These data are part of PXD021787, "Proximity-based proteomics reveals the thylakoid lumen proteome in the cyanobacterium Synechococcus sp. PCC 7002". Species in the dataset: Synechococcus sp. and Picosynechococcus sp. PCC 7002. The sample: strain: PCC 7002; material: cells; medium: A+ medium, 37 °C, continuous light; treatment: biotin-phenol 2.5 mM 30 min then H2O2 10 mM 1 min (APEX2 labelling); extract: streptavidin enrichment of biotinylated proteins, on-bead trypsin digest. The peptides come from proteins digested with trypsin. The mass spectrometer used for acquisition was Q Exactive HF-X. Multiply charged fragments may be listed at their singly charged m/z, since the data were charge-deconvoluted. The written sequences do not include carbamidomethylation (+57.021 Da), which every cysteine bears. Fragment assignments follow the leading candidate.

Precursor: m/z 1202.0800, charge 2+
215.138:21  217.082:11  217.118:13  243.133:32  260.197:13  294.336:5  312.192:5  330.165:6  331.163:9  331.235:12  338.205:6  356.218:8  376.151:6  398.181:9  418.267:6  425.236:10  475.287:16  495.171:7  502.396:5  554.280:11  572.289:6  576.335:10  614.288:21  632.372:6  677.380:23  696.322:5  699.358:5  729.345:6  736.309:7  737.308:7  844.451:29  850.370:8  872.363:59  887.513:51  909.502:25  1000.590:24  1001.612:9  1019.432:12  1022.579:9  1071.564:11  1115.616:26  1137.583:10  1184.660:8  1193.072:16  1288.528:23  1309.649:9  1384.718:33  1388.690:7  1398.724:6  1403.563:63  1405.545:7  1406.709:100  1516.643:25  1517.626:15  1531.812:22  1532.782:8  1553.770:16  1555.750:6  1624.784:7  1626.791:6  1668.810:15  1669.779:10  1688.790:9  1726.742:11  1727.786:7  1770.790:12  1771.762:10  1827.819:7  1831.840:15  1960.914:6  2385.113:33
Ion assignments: y2 (260.197), y3 (331.235), y4 (418.267), y5 (475.287), y6 (576.335), y7 (677.380), y9 (887.513), y10 (1000.590), y11 (1115.616), y13 (1309.649), y14 (1406.709), y15 (1553.770), y16 (1668.810), y17 (1831.840), y18 (1960.914), y21 2+ (1137.583), b2 (243.133), b3 (356.218), b5 (572.289), b7 (850.370), b11 (1288.528), b12 (1403.563), b13 (1516.643), b16 (1827.819), y14-H2O (1388.690), b3-H2O (338.205), b4-H2O (425.236), b5-H2O (554.280), a2 (215.138), parent-H2O 2+ (1193.072), SE internal (217.082), PIT internal (312.192), LSE internal (330.165), SEYD internal (495.171)
Ranked matches:
- ELLSEYDFPGDDIPITTGSALK, carrying a sodium ion in place of a proton (+21.982 Da) at an undetermined site - good
From protein: Elongation factor Tu (tuf, B1XI63)
Observed mass: 2402.145 Da